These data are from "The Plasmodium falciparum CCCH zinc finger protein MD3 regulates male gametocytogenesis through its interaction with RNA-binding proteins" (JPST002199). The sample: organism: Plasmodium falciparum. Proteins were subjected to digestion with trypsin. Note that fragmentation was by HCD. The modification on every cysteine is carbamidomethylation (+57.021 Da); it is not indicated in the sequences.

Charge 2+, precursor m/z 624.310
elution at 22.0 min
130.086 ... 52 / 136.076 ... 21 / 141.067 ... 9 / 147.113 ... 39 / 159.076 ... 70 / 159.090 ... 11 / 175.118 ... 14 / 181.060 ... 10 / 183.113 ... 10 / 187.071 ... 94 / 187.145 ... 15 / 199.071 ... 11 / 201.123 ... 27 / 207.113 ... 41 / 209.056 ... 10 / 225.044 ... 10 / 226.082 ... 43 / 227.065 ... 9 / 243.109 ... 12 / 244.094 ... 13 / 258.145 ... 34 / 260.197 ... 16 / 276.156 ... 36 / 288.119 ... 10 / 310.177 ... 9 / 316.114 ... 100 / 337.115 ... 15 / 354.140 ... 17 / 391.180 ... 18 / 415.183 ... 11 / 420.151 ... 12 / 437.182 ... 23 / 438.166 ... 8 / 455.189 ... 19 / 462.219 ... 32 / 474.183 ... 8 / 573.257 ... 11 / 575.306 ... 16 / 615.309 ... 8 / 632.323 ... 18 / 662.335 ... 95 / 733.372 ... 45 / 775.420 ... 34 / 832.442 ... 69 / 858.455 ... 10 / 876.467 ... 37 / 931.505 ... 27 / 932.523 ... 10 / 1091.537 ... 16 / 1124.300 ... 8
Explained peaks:
* 147.113 = y1
* 276.156 = y2
* 391.180 = y3
* 462.219 = y4
* 575.306 = y5
* 662.335 = y6
* 775.420 = y7
* 876.467 = y8
* 244.094 = b2
* 130.086 = y1-NH3
* 258.145 = y2-H2O
* 858.455 = y8-H2O
* 226.082 = b2-H2O
* 227.065 = b2-NH3
* 354.140 = b3-H2O
* 455.189 = b4-H2O
* 615.309 = precursor-H2O++
* 316.114 = int(ADE)
First choice: ENQTISLADEK
Assignment confidence: 99%
Chemical formula: C51H86N14O22
Monoisotopic mass: 1246.6041 Da
Cleavages seen: 9 of 10
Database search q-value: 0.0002